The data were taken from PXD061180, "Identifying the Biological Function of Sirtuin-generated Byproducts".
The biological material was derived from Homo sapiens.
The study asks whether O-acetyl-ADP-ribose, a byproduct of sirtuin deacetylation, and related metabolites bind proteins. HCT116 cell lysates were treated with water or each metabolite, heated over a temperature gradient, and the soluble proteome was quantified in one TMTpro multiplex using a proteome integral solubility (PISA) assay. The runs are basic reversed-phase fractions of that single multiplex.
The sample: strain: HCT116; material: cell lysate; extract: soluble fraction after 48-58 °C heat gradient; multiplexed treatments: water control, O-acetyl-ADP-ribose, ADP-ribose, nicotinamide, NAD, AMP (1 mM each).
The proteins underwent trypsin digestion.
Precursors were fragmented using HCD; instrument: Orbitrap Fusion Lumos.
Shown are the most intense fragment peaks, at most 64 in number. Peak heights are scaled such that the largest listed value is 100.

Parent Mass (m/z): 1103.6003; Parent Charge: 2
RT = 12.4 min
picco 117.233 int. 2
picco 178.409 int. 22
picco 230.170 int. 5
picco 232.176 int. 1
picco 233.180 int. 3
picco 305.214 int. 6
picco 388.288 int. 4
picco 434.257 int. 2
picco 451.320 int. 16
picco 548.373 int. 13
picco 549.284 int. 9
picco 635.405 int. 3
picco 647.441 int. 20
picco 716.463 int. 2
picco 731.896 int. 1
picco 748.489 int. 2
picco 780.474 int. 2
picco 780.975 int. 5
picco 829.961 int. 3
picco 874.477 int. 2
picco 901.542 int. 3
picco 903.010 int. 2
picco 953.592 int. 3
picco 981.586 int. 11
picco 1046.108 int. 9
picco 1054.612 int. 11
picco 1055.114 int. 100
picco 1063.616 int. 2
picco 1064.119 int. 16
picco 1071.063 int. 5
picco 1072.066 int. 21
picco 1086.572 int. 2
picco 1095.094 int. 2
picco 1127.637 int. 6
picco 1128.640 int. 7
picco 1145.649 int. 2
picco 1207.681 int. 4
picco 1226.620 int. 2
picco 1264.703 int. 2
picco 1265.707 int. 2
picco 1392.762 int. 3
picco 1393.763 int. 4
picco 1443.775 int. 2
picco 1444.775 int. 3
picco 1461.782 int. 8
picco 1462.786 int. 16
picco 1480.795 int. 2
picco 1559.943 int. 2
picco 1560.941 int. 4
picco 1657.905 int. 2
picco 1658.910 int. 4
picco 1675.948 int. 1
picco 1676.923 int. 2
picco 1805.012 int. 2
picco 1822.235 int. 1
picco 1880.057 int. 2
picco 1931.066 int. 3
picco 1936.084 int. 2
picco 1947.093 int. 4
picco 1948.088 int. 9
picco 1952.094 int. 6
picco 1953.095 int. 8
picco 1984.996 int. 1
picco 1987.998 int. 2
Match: (tmtpro)-EDK(tmtpro)PEGQS(ph)PVK(tmtpro), very high
Mods: a TMTpro tag on the N-terminus, a TMTpro tag on K3, phosphorylation on S8 and a TMTpro tag on K11
Molecular formula: C75[13C]21H160N17[15N]6O32P
Calculated monoisotopic mass: 2205.1864 Da
Share of listed intensity explained: 31%
Cleavages seen: 8 of 10
Protein match: (E3-independent) E2 ubiquitin-conjugating enzyme (UBE2O, Q9C0C9)
Protein positions: 889-899
Organism: Homo sapiens
Ions assigned:
305.214 → intact tag
434.257 → b1
451.320 → y1
549.284 → b2
647.441 → y3
716.463 → y4-H3PO4
780.474 → y9-H3PO4++
901.542 → y6-H3PO4
953.592 → a3
981.586 → b3
1054.612 → precursor-H3PO4++
1095.094 → precursor-NH3++
1127.637 → y8-H3PO4
1128.640 → y8-H3PO4 iso1
1207.681 → b5
1264.703 → b6
1265.707 → b6 iso1
1392.762 → b7
1393.763 → b7 iso1
1461.782 → b8-H3PO4
1559.943 → y9-H3PO4
1657.905 → y9
1658.910 → y9 iso1